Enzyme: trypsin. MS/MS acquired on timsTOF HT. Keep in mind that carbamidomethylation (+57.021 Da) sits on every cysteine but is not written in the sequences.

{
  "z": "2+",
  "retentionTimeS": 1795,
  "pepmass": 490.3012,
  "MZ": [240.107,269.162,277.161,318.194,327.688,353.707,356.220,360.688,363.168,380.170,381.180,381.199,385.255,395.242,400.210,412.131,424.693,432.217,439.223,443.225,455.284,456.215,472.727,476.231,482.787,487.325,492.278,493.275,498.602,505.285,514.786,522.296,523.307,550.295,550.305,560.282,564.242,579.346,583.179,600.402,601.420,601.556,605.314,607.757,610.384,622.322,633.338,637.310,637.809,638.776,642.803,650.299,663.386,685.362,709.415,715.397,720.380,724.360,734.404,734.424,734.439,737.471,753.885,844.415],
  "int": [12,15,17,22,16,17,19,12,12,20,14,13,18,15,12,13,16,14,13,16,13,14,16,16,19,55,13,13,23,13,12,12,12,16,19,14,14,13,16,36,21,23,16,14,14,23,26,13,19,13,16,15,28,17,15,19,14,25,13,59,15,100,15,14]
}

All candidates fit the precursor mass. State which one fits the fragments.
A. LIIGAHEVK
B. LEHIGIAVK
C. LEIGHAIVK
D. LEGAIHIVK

Answer: B
Matching the b and y ions to the spectrum gives 1 for A, 7 for B, 4 for C and 2 for D.

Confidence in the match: 0.99
Peak identities: y5 (487.325), y6 (600.402), y7 (737.471), b4 (493.275), b5 (550.295), b6 (663.386), b7 (734.424)